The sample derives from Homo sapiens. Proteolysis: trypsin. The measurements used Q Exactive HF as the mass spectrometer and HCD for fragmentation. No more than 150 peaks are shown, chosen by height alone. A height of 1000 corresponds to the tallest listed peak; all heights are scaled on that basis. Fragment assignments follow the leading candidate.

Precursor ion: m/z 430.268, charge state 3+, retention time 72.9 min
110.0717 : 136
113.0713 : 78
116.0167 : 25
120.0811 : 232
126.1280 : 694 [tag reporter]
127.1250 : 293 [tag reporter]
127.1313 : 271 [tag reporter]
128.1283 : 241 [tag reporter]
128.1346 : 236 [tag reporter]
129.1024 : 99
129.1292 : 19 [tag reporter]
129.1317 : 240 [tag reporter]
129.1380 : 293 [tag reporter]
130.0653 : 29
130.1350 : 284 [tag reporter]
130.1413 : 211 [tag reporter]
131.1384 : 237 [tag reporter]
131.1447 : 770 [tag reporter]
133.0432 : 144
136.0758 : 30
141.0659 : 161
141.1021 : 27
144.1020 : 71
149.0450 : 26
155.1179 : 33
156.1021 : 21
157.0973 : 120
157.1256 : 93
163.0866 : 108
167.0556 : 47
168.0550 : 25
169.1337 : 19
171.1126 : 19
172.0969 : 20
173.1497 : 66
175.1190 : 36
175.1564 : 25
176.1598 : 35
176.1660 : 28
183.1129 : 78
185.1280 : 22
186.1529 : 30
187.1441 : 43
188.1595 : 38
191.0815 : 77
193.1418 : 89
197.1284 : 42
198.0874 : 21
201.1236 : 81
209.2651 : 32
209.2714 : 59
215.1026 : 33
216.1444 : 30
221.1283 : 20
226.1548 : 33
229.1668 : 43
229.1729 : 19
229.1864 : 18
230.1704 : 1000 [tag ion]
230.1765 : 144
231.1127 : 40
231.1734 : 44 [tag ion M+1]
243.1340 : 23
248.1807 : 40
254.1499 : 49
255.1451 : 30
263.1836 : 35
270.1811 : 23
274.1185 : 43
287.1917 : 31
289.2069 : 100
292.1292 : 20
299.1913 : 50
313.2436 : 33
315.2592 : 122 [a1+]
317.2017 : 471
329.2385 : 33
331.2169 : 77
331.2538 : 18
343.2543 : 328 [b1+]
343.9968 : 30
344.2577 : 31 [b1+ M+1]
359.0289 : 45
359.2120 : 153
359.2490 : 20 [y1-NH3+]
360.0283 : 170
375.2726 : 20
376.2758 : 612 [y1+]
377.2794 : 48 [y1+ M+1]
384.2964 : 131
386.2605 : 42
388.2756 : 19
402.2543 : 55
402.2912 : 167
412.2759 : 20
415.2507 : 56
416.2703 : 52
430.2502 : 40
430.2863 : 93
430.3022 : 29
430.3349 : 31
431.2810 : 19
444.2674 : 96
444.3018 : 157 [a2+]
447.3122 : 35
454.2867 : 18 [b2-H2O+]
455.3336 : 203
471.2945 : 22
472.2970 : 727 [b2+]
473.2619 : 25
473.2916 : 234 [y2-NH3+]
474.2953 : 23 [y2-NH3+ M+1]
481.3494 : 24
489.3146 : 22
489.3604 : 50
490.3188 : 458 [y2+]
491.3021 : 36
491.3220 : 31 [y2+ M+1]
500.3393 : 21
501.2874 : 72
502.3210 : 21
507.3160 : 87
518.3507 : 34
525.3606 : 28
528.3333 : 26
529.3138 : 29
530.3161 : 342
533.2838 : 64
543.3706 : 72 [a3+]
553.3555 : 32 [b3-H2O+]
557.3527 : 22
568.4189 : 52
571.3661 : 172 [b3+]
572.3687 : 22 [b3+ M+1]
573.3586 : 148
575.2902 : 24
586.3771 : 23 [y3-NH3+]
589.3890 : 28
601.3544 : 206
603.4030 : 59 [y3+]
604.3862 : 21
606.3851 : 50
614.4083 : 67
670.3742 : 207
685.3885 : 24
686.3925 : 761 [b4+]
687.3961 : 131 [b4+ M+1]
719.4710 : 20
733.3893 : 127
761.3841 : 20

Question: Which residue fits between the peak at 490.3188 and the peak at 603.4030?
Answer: It works out to 113.0842, which fits leucine or isoleucine (L/I) (residue mass 113.0841).

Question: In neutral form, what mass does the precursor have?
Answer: Computed: 1287.782 Da. Method: (m/z − 1.00728) × 3.

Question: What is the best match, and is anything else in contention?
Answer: (tmt)-LEVDLNK(tmt)
Assignment confidence: 0.95
Could also be: n/a

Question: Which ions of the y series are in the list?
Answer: y1, y2 and y3.